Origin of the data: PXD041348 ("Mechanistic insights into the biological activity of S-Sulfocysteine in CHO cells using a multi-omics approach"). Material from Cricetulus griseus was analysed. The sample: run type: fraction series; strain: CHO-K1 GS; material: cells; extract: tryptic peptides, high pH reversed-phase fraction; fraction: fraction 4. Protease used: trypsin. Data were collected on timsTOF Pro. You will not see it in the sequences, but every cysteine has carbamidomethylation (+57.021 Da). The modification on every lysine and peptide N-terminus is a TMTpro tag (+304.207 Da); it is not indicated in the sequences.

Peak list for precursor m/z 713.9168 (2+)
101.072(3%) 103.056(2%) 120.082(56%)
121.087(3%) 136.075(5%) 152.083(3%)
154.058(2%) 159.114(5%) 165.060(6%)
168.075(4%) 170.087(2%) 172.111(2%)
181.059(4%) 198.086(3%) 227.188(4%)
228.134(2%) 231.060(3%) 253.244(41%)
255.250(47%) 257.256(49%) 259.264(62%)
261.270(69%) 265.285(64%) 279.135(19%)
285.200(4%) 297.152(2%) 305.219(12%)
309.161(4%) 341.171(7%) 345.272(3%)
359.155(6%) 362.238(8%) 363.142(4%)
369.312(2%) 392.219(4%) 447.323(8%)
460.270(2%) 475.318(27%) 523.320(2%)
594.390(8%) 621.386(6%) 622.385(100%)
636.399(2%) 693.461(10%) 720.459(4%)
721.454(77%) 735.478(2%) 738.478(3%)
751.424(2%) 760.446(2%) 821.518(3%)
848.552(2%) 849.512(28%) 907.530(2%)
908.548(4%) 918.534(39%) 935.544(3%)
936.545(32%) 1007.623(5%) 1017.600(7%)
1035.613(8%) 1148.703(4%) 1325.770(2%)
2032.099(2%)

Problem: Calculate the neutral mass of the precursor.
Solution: The m/z less the proton mass (1.00728), all multiplied by 2, is 1425.819 Da.

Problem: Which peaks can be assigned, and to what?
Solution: 101.072 immonium Q, 120.082 immonium F, 121.087 immonium F isotope, 136.075 immonium Y, 228.134 internal VQ, 279.135 y2, 362.238 b1, 392.219 y3, 447.323 a2, 475.318 b2, 594.390 a3, 622.385 b3, 693.461 a4, 721.454 b4, 821.518 a5, 849.512 b5, 908.548 a6, 918.534 b6-H2O, 936.545 b6, 1007.623 a7, 1017.600 b7-H2O, 1035.613 b7, 1148.703 b8

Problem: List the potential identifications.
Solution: GIFVQSVLPY
Estimated confidence: confident, 99%

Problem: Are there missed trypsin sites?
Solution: The peptide contains none.

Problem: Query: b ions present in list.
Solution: b1, b2, b3, b4, b5, b6, b7 and b8.

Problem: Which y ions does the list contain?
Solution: y2 and y3.